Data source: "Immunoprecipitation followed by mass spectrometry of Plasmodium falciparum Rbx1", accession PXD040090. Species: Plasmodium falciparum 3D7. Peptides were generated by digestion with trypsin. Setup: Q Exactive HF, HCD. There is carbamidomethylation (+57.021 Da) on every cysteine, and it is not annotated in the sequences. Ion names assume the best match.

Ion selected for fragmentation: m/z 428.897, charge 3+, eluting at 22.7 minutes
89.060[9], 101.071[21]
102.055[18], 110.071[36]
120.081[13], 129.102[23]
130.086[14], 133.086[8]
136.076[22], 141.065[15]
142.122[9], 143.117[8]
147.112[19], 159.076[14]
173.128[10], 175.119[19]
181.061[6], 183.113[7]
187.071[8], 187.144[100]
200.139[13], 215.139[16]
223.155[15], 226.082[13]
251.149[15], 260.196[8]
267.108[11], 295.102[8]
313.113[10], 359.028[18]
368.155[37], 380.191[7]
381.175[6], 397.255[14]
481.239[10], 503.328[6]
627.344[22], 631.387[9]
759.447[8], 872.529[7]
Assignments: 102.06 = immonium E | 110.07 = immonium H | 129.10 = y1-H2O | 130.09 = y1-NH3 | 147.11 = y1 | 187.14 = a2 | 215.14 = b2 | 260.20 = y2 | 368.16 = int. TEH | 380.19 = int. EHI | 397.26 = y3 | 481.24 = int. ITEH | 627.34 = y5
Best match: TIENSITEHIK (confidence 99%)
Mods: none
Calculated monoisotopic mass: 1283.6721 Da
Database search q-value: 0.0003
Protein: ATP-dependent RNA helicase, putative (PF3D7_0602100, C6KSM1)
Taxon: Plasmodium falciparum